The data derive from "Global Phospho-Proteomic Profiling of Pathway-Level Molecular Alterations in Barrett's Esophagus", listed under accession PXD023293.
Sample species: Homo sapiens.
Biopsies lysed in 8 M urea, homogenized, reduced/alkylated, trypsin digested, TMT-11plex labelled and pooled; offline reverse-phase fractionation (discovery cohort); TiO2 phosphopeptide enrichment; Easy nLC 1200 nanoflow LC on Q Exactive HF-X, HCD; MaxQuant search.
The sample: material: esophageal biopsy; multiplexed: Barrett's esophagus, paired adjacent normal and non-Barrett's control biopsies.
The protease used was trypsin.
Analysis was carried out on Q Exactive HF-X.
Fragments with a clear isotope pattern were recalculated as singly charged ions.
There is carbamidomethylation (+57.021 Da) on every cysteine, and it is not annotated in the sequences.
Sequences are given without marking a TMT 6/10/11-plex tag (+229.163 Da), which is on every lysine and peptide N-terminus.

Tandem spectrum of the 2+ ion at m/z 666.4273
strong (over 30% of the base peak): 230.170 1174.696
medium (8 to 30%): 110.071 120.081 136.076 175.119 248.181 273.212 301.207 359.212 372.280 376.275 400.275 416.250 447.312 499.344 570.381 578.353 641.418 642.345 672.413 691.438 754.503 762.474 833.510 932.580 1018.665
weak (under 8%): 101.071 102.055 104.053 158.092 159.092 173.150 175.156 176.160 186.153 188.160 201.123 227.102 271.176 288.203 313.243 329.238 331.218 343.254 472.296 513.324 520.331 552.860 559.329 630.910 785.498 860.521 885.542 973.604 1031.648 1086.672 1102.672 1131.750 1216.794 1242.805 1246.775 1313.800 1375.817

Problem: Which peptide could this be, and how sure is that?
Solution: {"AVVAALMKA": 0.99}

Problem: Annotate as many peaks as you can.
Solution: immonium M (104.053), tag ion (230.170), a1 (273.212), b1 (301.207), a2 (372.280), b2 (400.275), y2 (447.312), b3 (499.344), b4 (570.381), y3 (578.353), b5 (641.418), y4 (691.438), b6 (754.503), y5 (762.474), y6 (833.510), b7 (885.542), y7 (932.580), y8 (1031.648), b8 (1242.805)